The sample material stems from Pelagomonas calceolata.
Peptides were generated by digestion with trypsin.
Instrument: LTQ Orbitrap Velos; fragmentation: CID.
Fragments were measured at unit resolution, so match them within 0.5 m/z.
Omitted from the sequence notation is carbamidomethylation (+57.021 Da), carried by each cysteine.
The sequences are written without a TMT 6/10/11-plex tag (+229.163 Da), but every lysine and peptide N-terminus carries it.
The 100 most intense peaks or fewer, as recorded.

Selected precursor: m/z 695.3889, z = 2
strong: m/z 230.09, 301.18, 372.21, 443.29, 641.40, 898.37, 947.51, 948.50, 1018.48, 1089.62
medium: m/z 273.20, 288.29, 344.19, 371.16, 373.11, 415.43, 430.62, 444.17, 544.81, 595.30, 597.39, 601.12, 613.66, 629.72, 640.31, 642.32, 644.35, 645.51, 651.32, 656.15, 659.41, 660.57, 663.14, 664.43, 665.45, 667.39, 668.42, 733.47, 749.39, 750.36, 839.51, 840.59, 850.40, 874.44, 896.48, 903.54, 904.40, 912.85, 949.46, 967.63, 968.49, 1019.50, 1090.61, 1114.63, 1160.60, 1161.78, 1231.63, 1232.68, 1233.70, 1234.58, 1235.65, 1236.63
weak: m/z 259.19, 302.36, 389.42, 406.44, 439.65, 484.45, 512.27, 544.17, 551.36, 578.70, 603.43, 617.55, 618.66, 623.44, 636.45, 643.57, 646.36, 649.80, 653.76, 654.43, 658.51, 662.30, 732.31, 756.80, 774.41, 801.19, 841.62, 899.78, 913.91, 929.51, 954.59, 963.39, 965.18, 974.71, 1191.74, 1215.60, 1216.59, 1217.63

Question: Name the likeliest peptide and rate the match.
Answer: AAAPTPTGAFTR
How sure: very strong
Lower-ranked matches: none found

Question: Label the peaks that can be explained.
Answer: y2-NH3 (259.19) | a1 (273.20) | b1 (301.18) | a2 (344.19) | b2 (372.21) | b2 13C (373.11) | a3 (415.43) | b3 (443.29) | b3 13C (444.17) | a4 (512.27) | y5 (551.36) | b5-H2O (623.44) | b5 (641.40) | b5 13C (642.32) | y7 (749.39) | y7 13C (750.36) | b7 (839.51) | y8 (850.40) | b8 (896.48) | y9-H2O (929.51) | y9 (947.51) | y9 13C (948.50) | b9 (967.63) | b9 13C (968.49) | y10 (1018.48) | y10 13C (1019.50) | y11 (1089.62) | y11 13C (1090.61) | b10 (1114.63) | b11 (1215.60) | b11 13C (1216.59)

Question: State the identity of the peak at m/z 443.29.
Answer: For m/z 443.29, the assignment is b3: the first 3 residues (AAA), charge 1+.

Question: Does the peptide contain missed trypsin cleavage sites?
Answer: The peptide contains none.

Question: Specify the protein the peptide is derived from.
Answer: Uncharacterized protein (PECAL_1P26910, A0A8J2SCU0), residues 188 to 199.